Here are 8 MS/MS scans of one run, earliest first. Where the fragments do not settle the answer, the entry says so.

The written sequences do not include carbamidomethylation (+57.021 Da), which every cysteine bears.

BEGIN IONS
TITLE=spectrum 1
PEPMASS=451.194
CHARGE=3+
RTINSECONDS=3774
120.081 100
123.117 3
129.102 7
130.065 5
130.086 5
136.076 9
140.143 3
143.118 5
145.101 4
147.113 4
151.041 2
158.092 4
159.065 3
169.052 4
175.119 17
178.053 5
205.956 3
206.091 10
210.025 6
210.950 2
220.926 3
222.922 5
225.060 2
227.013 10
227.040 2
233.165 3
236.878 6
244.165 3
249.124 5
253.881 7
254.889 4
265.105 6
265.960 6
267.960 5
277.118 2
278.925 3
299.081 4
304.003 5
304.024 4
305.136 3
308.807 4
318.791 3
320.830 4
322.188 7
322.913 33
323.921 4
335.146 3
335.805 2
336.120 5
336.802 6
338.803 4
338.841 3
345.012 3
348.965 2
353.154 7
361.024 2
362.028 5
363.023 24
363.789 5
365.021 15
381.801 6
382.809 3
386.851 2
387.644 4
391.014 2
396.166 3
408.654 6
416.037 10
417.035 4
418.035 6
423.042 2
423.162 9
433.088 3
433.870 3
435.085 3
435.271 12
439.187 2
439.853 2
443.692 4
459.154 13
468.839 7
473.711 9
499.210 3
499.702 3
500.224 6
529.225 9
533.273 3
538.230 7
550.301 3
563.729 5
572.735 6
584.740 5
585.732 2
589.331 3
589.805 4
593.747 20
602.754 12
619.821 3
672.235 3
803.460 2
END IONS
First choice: FEELNMDLFR with a calcium ion in place of two protons (+37.947 Da) (unlocalised)
Confidence: fairly confident
Taxon: Homo sapiens
Peak labels: 120.081 is imm. F | 158.092 is y1-NH3 | 175.119 is y1 | 249.124 is a2 | 277.118 is b2 | 322.188 is y2 | 408.654 is y6-NH3(2+) | 435.271 is y3 | 473.711 is y7(2+) | 529.225 is y8-H2O(2+) | 538.230 is y8(2+) | 593.747 is y9-H2O(2+) | 602.754 is y9(2+)

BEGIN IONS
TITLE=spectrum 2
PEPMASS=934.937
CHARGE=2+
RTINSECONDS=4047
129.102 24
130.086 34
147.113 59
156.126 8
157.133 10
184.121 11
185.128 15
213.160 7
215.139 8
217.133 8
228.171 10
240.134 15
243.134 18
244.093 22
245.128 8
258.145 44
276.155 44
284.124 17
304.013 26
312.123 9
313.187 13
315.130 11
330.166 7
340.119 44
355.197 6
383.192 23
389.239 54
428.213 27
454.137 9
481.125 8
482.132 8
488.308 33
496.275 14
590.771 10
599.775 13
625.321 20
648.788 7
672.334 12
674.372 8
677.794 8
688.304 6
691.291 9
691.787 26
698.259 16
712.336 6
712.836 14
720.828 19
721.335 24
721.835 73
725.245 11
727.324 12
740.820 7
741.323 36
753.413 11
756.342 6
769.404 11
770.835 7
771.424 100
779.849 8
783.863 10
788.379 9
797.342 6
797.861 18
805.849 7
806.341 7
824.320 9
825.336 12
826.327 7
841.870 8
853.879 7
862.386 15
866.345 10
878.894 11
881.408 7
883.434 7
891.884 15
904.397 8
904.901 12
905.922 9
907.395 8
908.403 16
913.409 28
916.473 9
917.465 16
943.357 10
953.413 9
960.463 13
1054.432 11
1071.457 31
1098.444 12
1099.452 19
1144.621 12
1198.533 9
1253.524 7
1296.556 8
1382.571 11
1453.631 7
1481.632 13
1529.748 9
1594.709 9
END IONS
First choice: LAQDPFPLYPGEVLEK with an iron(III) ion in place of three protons (+52.911 Da); the site is not settled
Confidence: fairly confident
Taxon: Homo sapiens
Peak labels: 129.102 is y1-H2O | 130.086 is y1-NH3 | 147.113 is y1 | 157.133 is a2 | 185.128 is b2 | 258.145 is y2-H2O | 276.155 is y2 | 284.124 is int. PGE | 313.187 is b3 | 383.192 is int. PGEV | 389.239 is y3 | 481.125 is b4 | 488.308 is y4 | 496.275 is int. PGEVL | 625.321 is int. PGEVLE | 674.372 is y6 | 725.245 is b6 | 753.413 is y7-H2O | 771.424 is y7 | 916.473 is y8-H2O | 917.465 is y8-NH3 | 1098.444 is b9 | 1144.621 is y10

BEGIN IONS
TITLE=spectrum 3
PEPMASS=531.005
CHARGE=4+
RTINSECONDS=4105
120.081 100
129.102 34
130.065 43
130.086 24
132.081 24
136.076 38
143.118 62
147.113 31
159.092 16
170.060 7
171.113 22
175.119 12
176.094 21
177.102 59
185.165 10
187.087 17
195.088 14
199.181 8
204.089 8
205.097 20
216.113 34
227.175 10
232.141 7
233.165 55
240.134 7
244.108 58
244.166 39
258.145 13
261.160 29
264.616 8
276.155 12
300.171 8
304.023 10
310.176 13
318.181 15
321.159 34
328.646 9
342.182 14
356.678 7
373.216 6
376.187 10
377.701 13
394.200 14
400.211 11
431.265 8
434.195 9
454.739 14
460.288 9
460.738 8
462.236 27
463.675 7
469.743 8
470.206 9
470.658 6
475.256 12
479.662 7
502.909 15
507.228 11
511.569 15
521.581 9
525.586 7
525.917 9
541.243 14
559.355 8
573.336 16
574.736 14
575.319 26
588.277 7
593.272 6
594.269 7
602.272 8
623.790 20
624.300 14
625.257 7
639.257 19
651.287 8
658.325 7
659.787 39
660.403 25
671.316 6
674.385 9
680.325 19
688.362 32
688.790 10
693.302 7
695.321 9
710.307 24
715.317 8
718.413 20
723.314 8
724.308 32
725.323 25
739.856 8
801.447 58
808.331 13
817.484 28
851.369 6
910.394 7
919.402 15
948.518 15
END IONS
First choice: AVIGSTYMLTQDEVLWEK with a potassium ion in place of a proton (+37.956 Da) (unlocalised)
Confidence: leaning
Peak labels: 129.102 is y1-H2O | 130.086 is y1-NH3 | 136.076 is imm. Y | 143.118 is a2 | 147.113 is y1 | 159.092 is imm. W | 171.113 is b2 | 258.145 is y2-H2O | 276.155 is y2 | 462.236 is y3 | 575.319 is y4 | 674.385 is y5 | 715.317 is y11(2+) | 910.394 is y15-H2O(2+) | 919.402 is y15(2+)

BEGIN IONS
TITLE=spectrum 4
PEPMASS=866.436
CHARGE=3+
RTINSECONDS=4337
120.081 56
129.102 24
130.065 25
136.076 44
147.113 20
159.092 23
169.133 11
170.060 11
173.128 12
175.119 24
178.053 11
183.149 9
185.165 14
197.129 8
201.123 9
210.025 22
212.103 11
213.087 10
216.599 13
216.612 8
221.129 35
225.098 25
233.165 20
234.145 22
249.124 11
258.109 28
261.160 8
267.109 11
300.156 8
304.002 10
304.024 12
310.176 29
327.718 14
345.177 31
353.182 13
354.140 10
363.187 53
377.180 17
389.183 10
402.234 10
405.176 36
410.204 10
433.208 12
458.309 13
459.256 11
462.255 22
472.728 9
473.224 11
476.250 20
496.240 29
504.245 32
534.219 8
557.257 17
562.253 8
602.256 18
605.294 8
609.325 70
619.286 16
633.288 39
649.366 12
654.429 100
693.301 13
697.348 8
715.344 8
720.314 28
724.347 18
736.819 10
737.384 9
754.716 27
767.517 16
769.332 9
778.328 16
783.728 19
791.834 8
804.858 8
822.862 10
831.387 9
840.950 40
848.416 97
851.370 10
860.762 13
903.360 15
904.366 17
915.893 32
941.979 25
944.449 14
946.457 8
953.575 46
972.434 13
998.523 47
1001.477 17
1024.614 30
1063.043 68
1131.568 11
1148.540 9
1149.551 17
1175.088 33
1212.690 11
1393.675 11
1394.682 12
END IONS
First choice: TFSHELSDFGLESTAGEIPVVAIR plus a sodium ion in place of a proton (+21.982 Da), site not determined
Confidence: fairly confident
Taxon: Homo sapiens
Peak labels: 120.081 is imm. F | 175.119 is y1 | 221.129 is a2 | 249.124 is b2 | 258.109 is int. AGE | 300.156 is int. GLE | 327.718 is y6(2+) | 354.140 is int. SHE | 458.309 is y4 | 602.256 is b5 | 654.429 is y6 | 693.301 is b12(2+) | 715.344 is b6 | 736.819 is b13(2+) | 754.716 is y21(3+) | 767.517 is y7 | 783.728 is y22(3+) | 822.862 is b15(2+) | 851.370 is b16(2+) | 860.762 is prec-NH3(3+) | 915.893 is b17(2+) | 941.979 is y18(2+) | 953.575 is y9 | 972.434 is b18(2+) | 998.523 is y19(2+) | 1024.614 is y10 | 1063.043 is y20(2+) | 1131.568 is y21(2+) | 1175.088 is y22(2+) | 1212.690 is y12

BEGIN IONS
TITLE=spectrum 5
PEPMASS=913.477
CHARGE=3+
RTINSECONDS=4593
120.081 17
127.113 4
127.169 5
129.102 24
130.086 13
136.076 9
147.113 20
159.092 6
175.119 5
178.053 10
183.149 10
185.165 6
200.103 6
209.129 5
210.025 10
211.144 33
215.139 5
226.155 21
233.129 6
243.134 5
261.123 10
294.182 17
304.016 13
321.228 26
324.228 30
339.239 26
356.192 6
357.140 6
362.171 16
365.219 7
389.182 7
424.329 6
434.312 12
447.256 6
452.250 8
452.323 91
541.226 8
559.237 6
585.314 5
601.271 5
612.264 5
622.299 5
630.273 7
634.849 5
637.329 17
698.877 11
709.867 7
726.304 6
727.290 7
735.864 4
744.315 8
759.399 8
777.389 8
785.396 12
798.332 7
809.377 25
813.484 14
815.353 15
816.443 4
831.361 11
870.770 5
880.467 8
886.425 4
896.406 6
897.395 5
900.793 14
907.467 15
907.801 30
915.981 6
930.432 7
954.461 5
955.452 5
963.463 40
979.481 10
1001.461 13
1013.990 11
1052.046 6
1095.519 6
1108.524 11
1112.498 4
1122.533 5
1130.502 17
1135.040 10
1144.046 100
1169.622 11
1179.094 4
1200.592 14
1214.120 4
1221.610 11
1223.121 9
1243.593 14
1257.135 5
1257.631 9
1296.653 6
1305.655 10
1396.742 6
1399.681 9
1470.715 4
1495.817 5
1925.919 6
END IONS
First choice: KPLLPYTPGSDVAGVIEAVGDNASAFK + a sodium ion in place of a proton (+21.982 Da) (site open)
Confidence: fairly confident
Taxon: Homo sapiens
Peak labels: 120.081 is imm. F | 129.102 is y1-H2O | 130.086 is y1-NH3 | 136.076 is imm. Y | 147.113 is y1 | 183.149 is int. PL-CO | 209.129 is b2-NH3 | 211.144 is int. PL | 226.155 is b2 | 233.129 is int. PY-CO | 261.123 is int. PY | 294.182 is y2 | 321.228 is b3-H2O | 324.228 is int. PLL | 339.239 is b3 | 357.140 is int. PGSD | 362.171 is int. PYT | 365.219 is y3 | 424.329 is a4 | 434.312 is b4-H2O | 447.256 is b8-NH3(2+) | 452.250 is y4 | 452.323 is b4 | 585.314 is b11(2+) | 622.299 is y12(2+) | 634.849 is b12(2+) | 637.329 is y6 | 698.877 is b14(2+) | 735.864 is y15(2+) | 785.396 is y16(2+) | 809.377 is y8 | 813.484 is b7 | 870.770 is y26(3+) | 880.467 is b17(2+) | 886.425 is y18(2+) | 907.467 is prec-H2O(3+) | 907.801 is prec-NH3(3+) | 915.981 is b18(2+) | 954.461 is y20-H2O(2+) | 963.463 is y20(2+) | 979.481 is y10 | 1013.990 is y21(2+) | 1095.519 is y22(2+) | 1112.498 is y11-H2O | 1130.502 is y11 | 1135.040 is y23-H2O(2+) | 1144.046 is y23(2+) | 1169.622 is b11 | 1179.094 is b24-NH3(2+) | 1200.592 is y24(2+) | 1214.120 is b25-H2O(2+) | 1223.121 is b25(2+) | 1243.593 is y12 | 1257.135 is y25(2+) | 1257.631 is y25(2+) iso1 | 1296.653 is b26(2+) | 1305.655 is y26(2+) | 1396.742 is b14 | 1399.681 is y14 | 1470.715 is y15 | 1495.817 is b15 | 1925.919 is y20

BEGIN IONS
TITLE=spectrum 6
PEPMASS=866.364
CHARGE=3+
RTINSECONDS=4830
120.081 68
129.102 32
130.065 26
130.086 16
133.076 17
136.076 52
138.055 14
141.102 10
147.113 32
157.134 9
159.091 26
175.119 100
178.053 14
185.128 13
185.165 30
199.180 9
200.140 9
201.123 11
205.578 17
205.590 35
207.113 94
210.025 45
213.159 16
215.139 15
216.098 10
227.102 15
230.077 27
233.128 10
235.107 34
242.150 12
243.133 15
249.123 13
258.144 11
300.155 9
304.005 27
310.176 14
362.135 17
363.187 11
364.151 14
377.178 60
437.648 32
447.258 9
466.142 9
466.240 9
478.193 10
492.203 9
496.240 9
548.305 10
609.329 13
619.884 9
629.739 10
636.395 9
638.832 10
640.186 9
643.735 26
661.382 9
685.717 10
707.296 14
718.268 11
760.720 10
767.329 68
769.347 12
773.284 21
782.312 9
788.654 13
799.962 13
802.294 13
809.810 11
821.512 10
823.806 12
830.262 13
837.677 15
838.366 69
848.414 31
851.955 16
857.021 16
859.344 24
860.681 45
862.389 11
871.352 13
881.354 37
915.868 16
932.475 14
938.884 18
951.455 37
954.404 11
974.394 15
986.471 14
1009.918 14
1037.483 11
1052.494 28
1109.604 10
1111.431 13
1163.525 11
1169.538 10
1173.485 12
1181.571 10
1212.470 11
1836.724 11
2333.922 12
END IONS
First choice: SFENTAADWPEMQTLAGAFDSDR and a potassium ion in place of a proton (+37.956 Da), position not fixed by the fragments
Confidence: fairly confident
Taxon: Homo sapiens
Peak labels: 120.081 is imm. F | 159.091 is imm. W | 175.119 is y1 | 207.113 is a2 | 235.107 is b2 | 242.150 is int. LAG | 364.151 is b3 | 377.178 is y3 | 478.193 is b4 | 492.203 is y4 | 767.329 is y7 | 769.347 is y14(2+) | 838.366 is y8 | 860.681 is prec-NH3(3+) | 862.389 is y15(2+) | 938.884 is y16(2+) | 951.455 is y9 | 974.394 is y17(2+) | 1009.918 is y18(2+) | 1052.494 is y10 | 1163.525 is y11-NH3 | 1173.485 is y21-NH3(2+)

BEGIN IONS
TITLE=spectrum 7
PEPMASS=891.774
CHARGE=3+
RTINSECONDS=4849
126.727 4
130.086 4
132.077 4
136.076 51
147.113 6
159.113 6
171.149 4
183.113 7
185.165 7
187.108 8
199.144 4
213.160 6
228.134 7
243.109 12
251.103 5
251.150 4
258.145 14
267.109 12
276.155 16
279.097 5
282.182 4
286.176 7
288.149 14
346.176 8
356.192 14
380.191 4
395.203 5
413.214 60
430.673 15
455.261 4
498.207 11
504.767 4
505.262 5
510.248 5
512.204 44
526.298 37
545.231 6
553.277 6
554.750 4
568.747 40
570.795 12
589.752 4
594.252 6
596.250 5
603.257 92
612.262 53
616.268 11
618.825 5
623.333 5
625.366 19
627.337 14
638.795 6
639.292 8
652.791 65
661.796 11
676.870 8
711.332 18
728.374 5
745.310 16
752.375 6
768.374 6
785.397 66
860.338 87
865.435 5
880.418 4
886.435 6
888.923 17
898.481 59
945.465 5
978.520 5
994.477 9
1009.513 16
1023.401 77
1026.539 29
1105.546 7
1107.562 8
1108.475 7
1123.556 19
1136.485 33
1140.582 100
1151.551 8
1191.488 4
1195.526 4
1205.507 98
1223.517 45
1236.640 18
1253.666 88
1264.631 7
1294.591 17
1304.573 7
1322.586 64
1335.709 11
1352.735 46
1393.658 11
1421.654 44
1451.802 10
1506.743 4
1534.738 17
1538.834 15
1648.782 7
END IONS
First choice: no reliable match

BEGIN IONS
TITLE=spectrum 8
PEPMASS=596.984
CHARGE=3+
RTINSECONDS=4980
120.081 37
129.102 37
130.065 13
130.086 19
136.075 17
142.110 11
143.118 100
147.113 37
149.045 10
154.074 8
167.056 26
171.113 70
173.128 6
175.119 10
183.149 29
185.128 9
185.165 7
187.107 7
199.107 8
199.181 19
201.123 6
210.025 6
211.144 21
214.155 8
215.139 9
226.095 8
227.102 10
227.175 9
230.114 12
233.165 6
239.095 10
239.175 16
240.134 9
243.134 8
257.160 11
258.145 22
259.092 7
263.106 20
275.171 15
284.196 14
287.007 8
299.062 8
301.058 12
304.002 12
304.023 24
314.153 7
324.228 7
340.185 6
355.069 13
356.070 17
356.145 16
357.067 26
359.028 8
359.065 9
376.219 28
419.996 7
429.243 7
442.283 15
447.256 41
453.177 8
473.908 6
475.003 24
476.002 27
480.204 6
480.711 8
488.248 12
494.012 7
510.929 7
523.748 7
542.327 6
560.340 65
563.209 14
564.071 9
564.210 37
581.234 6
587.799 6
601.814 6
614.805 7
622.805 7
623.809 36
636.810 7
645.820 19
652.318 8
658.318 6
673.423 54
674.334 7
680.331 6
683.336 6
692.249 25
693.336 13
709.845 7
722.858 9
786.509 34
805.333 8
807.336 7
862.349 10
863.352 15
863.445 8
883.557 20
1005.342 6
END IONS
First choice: GLLPEELTPLILATQK with an iron(III) ion in place of three protons (+52.911 Da) (unlocalised)
Confidence: fairly confident
Taxon: Homo sapiens
Peak labels: 129.102 is y1-H2O | 130.086 is y1-NH3 | 143.118 is a2 | 147.113 is y1 | 171.113 is b2 | 257.160 is y2-H2O | 258.145 is y2-NH3 | 275.171 is y2 | 284.196 is b3 | 324.228 is int. LLP | 376.219 is y3 | 429.243 is y4-H2O | 442.283 is y8(2+) | 447.256 is y4 | 542.327 is y5-H2O | 560.340 is y5 | 563.209 is b5 | 673.423 is y6 | 692.249 is b6 | 786.509 is y7 | 805.333 is b7 | 883.557 is y8

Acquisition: Species of origin: Homo sapiens. The digestion used trypsin. MS instrument: Q Exactive HF | fragmentation: HCD.